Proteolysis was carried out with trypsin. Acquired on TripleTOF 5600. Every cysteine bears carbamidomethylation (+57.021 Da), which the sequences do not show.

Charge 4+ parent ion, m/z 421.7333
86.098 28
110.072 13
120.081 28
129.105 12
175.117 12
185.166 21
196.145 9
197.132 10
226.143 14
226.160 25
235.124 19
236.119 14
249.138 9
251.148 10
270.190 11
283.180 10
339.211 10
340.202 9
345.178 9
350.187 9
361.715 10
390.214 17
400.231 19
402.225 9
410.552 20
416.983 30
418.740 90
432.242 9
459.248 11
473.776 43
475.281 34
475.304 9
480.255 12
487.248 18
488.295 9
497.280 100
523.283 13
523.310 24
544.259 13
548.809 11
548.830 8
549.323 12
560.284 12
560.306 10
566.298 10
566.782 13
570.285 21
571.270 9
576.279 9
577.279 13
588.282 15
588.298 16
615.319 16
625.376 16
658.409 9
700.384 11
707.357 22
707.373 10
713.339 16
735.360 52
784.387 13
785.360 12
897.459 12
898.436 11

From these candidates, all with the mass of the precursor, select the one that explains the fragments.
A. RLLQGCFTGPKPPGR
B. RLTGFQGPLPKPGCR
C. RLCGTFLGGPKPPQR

Option C: RLCGTFLGGPKPPQR. b and y ions matched in the spectrum: 2 for A, 2 for B and 12 for C.

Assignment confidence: very high, 99%
Identified fragments: 86.098: imm L/I, 120.081: imm F, 175.117: y1, 235.124: b4-H2O++, 270.190: b2, 361.715: y6++, 400.231: y3, 402.225: a3, 418.740: y8++, 459.248: a4, 475.281: y9++, 480.255: y4-NH3, 487.248: b4, 497.280: y4, 548.809: y10++, 570.285: b5-H2O, 571.270: b5-NH3, 588.298: b5, 625.376: y5, 735.360: b6